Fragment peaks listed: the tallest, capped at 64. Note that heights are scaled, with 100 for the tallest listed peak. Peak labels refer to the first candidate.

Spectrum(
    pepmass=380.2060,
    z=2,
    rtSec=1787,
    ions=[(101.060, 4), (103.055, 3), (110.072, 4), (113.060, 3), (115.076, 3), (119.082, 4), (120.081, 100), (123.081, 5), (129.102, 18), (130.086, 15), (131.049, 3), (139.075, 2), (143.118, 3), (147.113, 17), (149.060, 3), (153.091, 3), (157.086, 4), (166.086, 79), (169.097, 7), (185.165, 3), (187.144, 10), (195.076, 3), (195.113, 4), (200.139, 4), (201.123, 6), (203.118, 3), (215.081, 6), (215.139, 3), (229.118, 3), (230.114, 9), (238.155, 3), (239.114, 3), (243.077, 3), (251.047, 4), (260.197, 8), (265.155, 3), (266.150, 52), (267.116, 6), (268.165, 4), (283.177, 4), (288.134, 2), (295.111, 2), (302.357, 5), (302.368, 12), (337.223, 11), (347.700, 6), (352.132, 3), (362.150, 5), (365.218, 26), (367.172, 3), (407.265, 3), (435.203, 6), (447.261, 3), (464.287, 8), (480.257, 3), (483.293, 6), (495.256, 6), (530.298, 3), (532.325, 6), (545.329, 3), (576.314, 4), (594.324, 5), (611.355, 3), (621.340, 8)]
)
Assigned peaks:
mz,ion
120.08,F immonium
166.09,y1
266.15,internal PPA
365.22,internal PPAV
230.11,b2
495.26,b5
594.32,b6
268.17,internal PAV
576.31,b6-18
265.16,y2
530.30,y5
Candidate peptides:
- TQPPAVF (confidence 0.55)
Precursor neutral mass: 758.397 Da

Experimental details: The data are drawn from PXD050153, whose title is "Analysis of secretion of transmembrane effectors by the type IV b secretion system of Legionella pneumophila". The sample originates from Legionella pneumophila. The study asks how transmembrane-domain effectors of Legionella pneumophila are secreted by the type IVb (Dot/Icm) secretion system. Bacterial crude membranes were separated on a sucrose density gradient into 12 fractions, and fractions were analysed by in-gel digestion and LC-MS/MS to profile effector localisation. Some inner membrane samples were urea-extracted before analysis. Digestion: trypsin. Spectra from Q Exactive, fragmentation method HCD.